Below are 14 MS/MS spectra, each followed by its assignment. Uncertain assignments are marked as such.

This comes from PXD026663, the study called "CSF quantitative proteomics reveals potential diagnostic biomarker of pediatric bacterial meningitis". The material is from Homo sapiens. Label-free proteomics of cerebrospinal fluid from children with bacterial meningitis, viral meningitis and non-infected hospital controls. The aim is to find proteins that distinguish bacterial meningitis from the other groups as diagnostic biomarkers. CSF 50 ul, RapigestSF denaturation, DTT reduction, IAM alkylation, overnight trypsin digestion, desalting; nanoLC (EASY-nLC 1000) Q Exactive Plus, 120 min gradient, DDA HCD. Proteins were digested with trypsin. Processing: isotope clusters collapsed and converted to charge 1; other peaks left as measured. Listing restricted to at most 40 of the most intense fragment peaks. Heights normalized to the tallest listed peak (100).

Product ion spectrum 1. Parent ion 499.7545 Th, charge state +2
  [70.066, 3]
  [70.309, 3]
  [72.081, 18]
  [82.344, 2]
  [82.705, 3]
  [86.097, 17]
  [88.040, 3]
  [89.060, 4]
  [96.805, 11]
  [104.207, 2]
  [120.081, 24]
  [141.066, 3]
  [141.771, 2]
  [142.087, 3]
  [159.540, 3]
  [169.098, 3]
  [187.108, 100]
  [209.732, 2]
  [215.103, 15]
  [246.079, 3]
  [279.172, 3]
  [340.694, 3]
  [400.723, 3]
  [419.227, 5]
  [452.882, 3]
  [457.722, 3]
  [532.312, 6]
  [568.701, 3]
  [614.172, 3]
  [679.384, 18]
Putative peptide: unknown

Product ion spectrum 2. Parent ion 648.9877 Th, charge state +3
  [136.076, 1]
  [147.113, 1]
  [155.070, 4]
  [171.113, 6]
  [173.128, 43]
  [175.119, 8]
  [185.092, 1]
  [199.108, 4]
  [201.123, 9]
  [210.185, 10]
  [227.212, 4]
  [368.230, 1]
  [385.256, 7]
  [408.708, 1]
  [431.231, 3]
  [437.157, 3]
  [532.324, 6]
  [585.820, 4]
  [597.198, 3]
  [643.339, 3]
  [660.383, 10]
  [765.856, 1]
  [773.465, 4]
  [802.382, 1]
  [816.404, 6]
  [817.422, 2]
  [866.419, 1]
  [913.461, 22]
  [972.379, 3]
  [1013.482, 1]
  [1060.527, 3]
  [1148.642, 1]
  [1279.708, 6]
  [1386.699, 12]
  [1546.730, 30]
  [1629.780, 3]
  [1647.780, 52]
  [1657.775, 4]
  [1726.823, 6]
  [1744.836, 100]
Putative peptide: SIPTC(+57.02)TDFEVIQFPLR + a sodium ion in place of a proton (+21.982 Da) (site open)
Assignment confidence: 90%
Peak labels:
* 175.12 = y1 +R
* 385.26 = y3 +PL
* 532.32 = y4 +F
* 660.38 = y5 +Q
* 773.47 = y6 +I
* 585.82 = y9²⁺ +FE(+21.98)V
* 1386.70 = y11 +TD
* 1546.73 = y12 +C(+57.02)
* 1647.78 = y13 +T
* 1744.84 = y14 +P
* 201.12 = b2 +SI
* 368.23 = y3-NH3
* 1629.78 = y13-H2O
* 1726.82 = y14-H2O
* 173.13 = a2
* 171.11 = int. PT-CO
* 199.11 = int. PT

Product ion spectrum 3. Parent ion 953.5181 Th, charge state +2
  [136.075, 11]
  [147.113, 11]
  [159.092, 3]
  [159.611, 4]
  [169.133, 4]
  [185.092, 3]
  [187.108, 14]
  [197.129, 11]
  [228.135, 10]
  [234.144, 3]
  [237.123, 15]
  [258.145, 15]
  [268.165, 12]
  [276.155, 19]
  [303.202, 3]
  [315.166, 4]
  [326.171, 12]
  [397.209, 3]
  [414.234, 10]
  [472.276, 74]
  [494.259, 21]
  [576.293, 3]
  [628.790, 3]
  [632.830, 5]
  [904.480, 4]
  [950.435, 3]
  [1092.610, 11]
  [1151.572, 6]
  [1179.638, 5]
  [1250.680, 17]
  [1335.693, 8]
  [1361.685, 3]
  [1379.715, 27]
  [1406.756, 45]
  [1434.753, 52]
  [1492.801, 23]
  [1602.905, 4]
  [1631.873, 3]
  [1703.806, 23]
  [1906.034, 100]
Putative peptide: no peptide assigned

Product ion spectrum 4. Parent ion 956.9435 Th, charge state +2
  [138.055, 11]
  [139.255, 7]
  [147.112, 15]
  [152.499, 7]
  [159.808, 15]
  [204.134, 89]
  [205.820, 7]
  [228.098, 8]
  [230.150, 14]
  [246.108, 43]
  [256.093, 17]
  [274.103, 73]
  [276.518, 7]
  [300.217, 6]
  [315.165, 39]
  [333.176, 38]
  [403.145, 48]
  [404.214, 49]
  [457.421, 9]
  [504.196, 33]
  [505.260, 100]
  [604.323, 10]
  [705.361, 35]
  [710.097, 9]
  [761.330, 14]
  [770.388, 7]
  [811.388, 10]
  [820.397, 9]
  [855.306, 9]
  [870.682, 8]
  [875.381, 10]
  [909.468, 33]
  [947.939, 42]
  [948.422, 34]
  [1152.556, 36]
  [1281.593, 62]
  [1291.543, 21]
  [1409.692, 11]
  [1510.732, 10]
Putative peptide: (+57.02)-SEETKENEGFTVTAEGK
Assignment confidence: 70%
Lower-ranked matches: SE(+57.02)ETKENEGFTVTAEGK, 5%; another sequence or form, 25%
Positional isomers that this scan does not fully resolve.
Peak labels under the best match:
* 147.11 = y1 +K
* 204.13 = y2 +G
* 333.18 = y3 +E
* 404.21 = y4 +A
* 505.26 = y5 +T
* 604.32 = y6 +V
* 909.47 = y9 +GFT
* 1152.56 = y11 +NE
* 1281.59 = y12 +E
* 1409.69 = y13 +K
* 1510.73 = y14 +T
* 820.40 = y15²⁺ +E
* 274.10 = b2 +(+57.02)-SE
* 403.15 = b3 +E
* 504.20 = b4 +T
* 761.33 = b6 +KE
* 875.38 = b7 +N
* 315.17 = y3-H2O
* 811.39 = y15-H2O²⁺
* 256.09 = b2-H2O
* 1291.54 = b11-H2O
* 246.11 = a2
* 947.94 = precursor-H2O²⁺
* 948.42 = precursor-NH3²⁺
* 230.15 = int. TK

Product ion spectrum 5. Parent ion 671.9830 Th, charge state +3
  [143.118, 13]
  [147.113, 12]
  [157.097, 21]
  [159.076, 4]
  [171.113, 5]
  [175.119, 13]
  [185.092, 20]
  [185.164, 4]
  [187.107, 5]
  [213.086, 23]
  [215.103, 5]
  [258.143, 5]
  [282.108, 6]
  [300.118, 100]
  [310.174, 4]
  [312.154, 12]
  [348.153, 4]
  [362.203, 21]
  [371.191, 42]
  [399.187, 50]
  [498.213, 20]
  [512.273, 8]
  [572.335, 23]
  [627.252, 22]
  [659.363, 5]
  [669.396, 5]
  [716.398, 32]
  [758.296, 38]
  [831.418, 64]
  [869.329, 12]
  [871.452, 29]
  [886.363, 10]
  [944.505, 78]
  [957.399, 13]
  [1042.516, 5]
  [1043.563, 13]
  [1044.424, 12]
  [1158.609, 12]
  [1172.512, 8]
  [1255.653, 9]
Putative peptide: (+57.02)-IQKLESDVSAQMEYC(+57.02)R
Assignment confidence: 80%
Lower-ranked matches: another sequence or form, 20%
Peak labels:
* 175.12 = y1 +R
* 498.21 = y3 +YC(+57.02)
* 627.25 = y4 +E
* 758.30 = y5 +M
* 886.36 = y6 +Q
* 957.40 = y7 +A
* 1044.42 = y8 +S
* 171.11 = b1 +(+57.02)-I
* 669.40 = b5
* 871.45 = b7 +SD
* 869.33 = y6-NH3
* 143.12 = a1
* 258.14 = int. VSA

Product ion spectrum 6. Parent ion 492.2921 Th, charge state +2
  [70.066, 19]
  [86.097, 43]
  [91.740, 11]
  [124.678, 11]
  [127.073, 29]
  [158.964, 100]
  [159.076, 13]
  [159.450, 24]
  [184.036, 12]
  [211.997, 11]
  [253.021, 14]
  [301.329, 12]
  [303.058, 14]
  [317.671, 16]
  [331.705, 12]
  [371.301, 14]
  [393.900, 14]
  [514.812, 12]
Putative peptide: none found

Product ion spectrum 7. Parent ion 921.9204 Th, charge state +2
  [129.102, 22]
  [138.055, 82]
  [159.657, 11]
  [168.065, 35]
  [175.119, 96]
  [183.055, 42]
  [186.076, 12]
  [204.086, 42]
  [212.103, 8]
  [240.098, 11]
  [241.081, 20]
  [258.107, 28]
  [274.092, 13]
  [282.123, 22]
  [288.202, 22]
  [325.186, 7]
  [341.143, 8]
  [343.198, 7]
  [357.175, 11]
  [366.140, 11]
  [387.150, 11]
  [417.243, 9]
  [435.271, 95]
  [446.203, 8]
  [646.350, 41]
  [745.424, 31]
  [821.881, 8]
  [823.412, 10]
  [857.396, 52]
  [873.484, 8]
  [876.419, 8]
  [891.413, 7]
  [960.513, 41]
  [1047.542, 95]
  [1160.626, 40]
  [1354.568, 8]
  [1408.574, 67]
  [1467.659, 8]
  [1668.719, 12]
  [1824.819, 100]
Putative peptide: EAGTLAYYEIC(+57.02)DFLR with a sodium ion in place of a proton (+21.982 Da); the site is not settled
Assignment confidence: 90%
Peak labels:
* 175.12 = y1 +R
* 288.20 = y2 +L
* 435.27 = y3 +F
* 823.41 = y6 +IC(+57.02)D
* 821.88 = y13²⁺
* 857.40 = y14²⁺ +A
* 258.11 = b3 +EAG
* 1408.57 = b12
* 1668.72 = b14 +FL
* 1354.57 = y10-NH3
* 1467.66 = y11-NH3
* 240.10 = b3-H2O
* 341.14 = b4-H2O
* 343.20 = int. AGTL

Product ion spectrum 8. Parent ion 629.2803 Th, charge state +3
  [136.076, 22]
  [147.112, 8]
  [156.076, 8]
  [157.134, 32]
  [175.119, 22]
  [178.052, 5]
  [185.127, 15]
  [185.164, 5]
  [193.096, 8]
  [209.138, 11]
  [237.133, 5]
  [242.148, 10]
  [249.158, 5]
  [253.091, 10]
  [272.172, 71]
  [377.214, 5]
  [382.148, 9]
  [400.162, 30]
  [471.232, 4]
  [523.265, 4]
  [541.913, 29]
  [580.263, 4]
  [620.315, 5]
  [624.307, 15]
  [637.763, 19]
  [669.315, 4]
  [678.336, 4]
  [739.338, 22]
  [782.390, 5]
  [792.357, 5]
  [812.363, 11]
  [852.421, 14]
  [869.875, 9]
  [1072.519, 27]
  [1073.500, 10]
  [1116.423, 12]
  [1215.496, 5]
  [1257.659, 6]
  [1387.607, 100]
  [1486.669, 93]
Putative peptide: FDHVITNMNNNYEPR with a sodium ion in place of a proton (+21.982 Da); the site is not settled
Assignment confidence: 90%
Peak labels:
* 175.12 = y1 +R
* 272.17 = y2 +P
* 637.76 = y10²⁺
* 1387.61 = y11 +I
* 1486.67 = y12 +V
* 812.36 = y13²⁺ +H
* 541.91 = y13³⁺
* 869.88 = y14²⁺ +D
* 400.16 = b3 +FDH
* 382.15 = b3-H2O
* 209.14 = int. HV-CO
* 237.13 = int. HV
* 253.09 = int. DH
* 136.08 = imm(Y)

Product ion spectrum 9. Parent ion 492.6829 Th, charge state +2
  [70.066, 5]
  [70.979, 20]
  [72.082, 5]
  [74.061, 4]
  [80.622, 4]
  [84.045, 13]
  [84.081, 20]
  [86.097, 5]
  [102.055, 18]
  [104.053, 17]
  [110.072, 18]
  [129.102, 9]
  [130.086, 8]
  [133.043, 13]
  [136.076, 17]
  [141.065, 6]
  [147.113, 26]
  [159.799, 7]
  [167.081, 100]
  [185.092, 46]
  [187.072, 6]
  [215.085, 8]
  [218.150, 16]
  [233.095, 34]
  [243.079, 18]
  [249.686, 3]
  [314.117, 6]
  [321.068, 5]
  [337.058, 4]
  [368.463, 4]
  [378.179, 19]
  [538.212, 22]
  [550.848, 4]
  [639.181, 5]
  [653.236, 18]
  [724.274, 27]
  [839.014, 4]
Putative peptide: EMADC(+57.02)C(+57.02)AK
Assignment confidence: 99%
PTMs: carbamidomethylation on C5 and carbamidomethylation on C6; Calculated mass: 983.3511 Da; Bond coverage: 6 of 7; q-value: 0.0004; Peptide ends: one end was not made by the enzyme
Peak labels:
* 147.11 = y1 +K
* 218.15 = y2 +A
* 378.18 = y3 +C(+57.02)
* 538.21 = y4 +C(+57.02)
* 653.24 = y5 +D
* 724.27 = y6 +A
* 129.10 = y1-H2O
* 130.09 = y1-NH3
* 243.08 = b2-H2O
* 314.12 = b3-H2O
* 102.06 = a1
* 233.10 = a2
* 187.07 = int. AD
* 321.07 = int. C(+57.02)C(+57.02)
* 84.05 = imm(E-H2O)
* 84.08 = imm(K-NH3)
* 104.05 = imm(M)
* 133.04 = imm(C(cam))

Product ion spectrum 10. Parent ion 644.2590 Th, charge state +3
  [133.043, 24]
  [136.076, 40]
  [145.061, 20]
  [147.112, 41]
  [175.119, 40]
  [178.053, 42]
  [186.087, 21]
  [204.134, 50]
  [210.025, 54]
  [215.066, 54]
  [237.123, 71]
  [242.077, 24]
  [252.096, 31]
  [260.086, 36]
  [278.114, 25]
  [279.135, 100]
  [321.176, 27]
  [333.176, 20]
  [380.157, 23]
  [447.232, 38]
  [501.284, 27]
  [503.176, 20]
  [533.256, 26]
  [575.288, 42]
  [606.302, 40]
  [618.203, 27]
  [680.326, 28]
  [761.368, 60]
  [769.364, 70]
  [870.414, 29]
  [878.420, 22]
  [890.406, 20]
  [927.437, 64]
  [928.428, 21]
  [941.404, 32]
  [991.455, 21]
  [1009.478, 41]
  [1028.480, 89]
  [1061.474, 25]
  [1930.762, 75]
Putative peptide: C(+39.99)C(+57.02)KADDKETC(+57.02)FAEEGK
Assignment confidence: 75%
Lower-ranked matches: another sequence or form, 25%
Peak labels:
* 147.11 = y1 +K
* 204.13 = y2 +G
* 333.18 = y3 +E
* 533.26 = y5 +AE
* 680.33 = y6 +F
* 941.40 = y8 +TC(+57.02)
* 503.18 = b4
* 618.20 = b5 +D
* 1930.76 = precursor
* 133.04 = imm(C(cam))

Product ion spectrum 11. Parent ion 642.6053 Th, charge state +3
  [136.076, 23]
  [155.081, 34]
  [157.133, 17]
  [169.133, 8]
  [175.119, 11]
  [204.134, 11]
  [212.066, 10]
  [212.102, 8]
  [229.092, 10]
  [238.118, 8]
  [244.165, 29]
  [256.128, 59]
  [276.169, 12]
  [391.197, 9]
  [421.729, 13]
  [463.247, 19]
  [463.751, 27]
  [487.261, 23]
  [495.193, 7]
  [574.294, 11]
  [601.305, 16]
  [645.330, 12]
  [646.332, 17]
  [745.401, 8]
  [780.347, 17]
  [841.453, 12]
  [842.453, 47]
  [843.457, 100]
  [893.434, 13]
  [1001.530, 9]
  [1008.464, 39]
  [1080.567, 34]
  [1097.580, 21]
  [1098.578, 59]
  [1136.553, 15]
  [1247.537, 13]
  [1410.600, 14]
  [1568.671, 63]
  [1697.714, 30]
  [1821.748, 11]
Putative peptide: unidentified

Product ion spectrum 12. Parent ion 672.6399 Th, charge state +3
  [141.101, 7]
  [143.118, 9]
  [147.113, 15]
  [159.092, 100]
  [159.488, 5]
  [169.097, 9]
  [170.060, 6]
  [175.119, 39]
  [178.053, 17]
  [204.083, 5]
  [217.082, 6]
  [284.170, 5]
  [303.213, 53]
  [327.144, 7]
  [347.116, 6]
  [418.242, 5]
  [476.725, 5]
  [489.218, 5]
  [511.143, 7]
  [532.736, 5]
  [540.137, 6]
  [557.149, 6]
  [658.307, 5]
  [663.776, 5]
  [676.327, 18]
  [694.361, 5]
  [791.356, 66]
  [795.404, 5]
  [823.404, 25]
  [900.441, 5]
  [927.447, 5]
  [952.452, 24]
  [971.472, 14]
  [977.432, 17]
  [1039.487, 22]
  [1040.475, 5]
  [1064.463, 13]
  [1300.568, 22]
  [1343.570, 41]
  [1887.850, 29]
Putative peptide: (+57.02)-APRPQSEESWDEEDKR
Assignment confidence: 35%
Lower-ranked matches: another sequence or form, 65%
Peak labels:
* 175.12 = y1 +R
* 303.21 = y2 +K
* 418.24 = y3 +D
* 676.33 = y5 +EE
* 791.36 = y6 +D
* 977.43 = y7 +W
* 489.22 = y7²⁺
* 1064.46 = y8 +S
* 532.74 = y8²⁺
* 1887.85 = y15
* 694.36 = b6
* 823.40 = b7 +E
* 952.45 = b8 +E
* 476.73 = b8²⁺
* 1039.49 = b9 +S
* 658.31 = y5-H2O
* 217.08 = int. SE
* 159.09 = imm(W)

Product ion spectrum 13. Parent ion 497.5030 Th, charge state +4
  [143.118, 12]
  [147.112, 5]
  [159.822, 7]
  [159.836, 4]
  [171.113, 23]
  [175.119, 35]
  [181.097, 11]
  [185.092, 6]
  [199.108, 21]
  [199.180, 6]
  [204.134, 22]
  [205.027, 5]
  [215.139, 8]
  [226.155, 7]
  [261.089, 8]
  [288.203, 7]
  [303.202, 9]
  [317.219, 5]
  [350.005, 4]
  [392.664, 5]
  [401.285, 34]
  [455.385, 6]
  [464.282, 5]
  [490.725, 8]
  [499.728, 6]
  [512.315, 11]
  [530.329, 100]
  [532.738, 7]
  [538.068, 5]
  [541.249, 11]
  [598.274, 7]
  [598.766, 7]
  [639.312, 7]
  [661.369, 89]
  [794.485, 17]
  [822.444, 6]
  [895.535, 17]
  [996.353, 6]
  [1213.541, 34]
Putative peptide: N(+0.98)NKDSHSLTTNIMEILR
Assignment confidence: 65%
Lower-ranked matches: NN(+0.98)KDSHSLTTNIMEILR, 30%
Positional isomers that this scan does not fully resolve.
Peak labels under the best match:
* 175.12 = y1 +R
* 288.20 = y2 +L
* 401.29 = y3 +I
* 530.33 = y4 +E
* 661.37 = y5 +M
* 392.66 = b7²⁺
* 499.73 = b9²⁺ +LT
* 1213.54 = b11 +TN
* 512.32 = y4-H2O
* 490.73 = b9-H2O²⁺
* 541.25 = b10-H2O²⁺
* 598.27 = b11-H2O²⁺
* 598.77 = b11-NH3²⁺
* 215.14 = int. LT
* 261.09 = int. ME

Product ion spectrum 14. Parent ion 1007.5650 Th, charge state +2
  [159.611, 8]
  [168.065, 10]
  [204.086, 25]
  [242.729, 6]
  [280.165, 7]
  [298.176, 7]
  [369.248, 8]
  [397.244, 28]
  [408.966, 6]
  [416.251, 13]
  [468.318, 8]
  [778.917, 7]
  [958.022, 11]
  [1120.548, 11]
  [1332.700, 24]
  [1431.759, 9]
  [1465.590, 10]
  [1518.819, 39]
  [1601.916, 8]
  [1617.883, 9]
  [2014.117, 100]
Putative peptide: VPSLVSVVINPELQTPATK and a sodium ion in place of a proton (+21.982 Da), position not fixed by the fragments
Assignment confidence: 40%
Lower-ranked matches: another sequence or form, 60%
Peak labels:
* 416.25 = y4
* 1120.55 = y10
* 1332.70 = y12 +VI
* 1431.76 = y13 +V
* 1518.82 = y14 +S
* 1617.88 = y15 +V
* 958.02 = y18²⁺ +PSL
* 397.24 = b4
* 369.25 = a4
* 2014.12 = precursor
* 280.17 = int. PSL-H2O
* 298.18 = int. PSL